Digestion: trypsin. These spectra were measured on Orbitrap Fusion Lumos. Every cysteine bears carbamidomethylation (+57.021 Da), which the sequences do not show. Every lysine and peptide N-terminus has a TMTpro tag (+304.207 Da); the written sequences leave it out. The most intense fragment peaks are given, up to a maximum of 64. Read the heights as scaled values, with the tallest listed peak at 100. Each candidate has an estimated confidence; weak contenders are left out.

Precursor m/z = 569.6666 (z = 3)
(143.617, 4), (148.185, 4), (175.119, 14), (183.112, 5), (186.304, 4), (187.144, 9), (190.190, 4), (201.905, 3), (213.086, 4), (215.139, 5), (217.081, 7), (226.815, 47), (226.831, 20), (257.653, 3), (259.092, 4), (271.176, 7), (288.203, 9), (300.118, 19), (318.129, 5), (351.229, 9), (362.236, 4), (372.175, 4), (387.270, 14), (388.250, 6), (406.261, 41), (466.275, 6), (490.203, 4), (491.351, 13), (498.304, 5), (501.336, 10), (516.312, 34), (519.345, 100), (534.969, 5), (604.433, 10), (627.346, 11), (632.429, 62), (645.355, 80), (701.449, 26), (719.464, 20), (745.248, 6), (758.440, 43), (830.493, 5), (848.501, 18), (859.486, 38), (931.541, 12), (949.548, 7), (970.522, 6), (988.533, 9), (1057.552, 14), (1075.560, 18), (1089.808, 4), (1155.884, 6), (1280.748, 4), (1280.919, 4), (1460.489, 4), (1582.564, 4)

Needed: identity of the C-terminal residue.
Arginine, written R.

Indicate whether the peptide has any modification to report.
None.

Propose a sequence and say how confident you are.
TLLSETLEEVLR (confidence 0.99)

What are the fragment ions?
175.119 y1; 288.203 y2; 387.270 y3; 516.312 y4; 645.355 y5; 758.440 y6; 859.486 y7; 988.533 y8; 1075.560 y9; 406.261 b1; 519.345 b2; 632.429 b3; 719.464 b4; 848.501 b5; 949.548 b6; 271.176 y2-NH3; 498.304 y4-H2O; 627.346 y5-H2O; 970.522 y8-H2O; 1057.552 y9-H2O; 501.336 b2-H2O; 701.449 b4-H2O; 830.493 b5-H2O; 931.541 b6-H2O; 491.351 a2; 604.433 a3; 187.144 TL-CO internal; 215.139 TL internal; 217.081 SE internal; 259.092 EE internal; 300.118 SET-H2O internal; 318.129 SET internal; 372.175 LEE internal

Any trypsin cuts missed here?
No site was missed.

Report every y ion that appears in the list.
y1, y2, y3, y4, y5, y6, y7, y8 and y9.

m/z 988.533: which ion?
m/z 988.533 is labelled y8, which refers to the last 8 residues (ETLEEVLR), charge 1+.

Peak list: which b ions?
b1, b2, b3, b4, b5 and b6.